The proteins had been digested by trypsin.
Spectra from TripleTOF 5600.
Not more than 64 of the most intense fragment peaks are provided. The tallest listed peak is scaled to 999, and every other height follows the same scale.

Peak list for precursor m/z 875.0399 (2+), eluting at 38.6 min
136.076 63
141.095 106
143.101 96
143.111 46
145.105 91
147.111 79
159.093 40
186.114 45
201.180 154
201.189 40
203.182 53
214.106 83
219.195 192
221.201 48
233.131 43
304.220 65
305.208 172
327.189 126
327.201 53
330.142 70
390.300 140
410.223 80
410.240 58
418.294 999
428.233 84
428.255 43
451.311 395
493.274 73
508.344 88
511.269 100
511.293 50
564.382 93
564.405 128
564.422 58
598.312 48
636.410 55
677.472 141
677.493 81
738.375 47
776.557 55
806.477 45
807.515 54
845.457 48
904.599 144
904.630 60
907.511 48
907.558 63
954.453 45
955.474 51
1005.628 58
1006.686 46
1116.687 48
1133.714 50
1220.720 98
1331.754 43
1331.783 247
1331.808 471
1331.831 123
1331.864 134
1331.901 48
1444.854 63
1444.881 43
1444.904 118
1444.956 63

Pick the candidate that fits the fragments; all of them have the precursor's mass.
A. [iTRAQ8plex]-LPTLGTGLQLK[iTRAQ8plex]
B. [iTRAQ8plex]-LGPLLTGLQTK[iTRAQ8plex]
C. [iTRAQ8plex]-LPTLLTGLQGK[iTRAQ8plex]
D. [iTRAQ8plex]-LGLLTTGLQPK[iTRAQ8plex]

[iTRAQ8plex]-LPTLLTGLQGK[iTRAQ8plex], candidate C. Number of matched b and y ions: 5 for A, 3 for B, 7 for C and 3 for D.

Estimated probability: 99%
Peaks accounted for: a1 at 390.300, b1 at 418.294, y1 at 451.311, y2 at 508.344, y3 at 636.410, y6 at 907.558, y8-NH3 at 1116.687, y8 at 1133.714, y10 at 1331.831